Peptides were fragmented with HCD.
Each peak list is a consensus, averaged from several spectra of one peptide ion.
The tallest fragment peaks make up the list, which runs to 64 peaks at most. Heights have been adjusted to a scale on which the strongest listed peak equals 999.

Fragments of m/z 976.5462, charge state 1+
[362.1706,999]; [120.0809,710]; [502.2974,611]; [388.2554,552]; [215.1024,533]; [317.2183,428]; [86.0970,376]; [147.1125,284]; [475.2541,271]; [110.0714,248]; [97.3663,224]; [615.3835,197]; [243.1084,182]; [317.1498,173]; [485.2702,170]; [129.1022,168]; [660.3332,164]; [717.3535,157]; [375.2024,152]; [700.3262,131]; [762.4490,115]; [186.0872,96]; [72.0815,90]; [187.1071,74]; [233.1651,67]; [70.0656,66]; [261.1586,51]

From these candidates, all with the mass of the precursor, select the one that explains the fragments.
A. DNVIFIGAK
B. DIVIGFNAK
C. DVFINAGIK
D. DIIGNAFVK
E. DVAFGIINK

C fits best. b and y ion matches: 2 for A, 1 for B, 11 for C, 1 for D and 4 for E.

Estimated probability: 0.99
What each peak is:
mz,ion
147.1125,y1
317.2183,y3
388.2554,y4
502.2974,y5
615.3835,y6
762.4490,y7
215.1024,b2
362.1706,b3
475.2541,b4
660.3332,b6
717.3535,b7
129.1022,y1-H2O
485.2702,y5-NH3
700.3262,b7-NH3
187.1071,a2
186.0872,internal NA
233.1651,internal FI-CO
243.1084,internal NAG
261.1586,internal FI
375.2024,internal FIN
72.0815,immonium V
86.0970,immonium L/I
120.0809,immonium F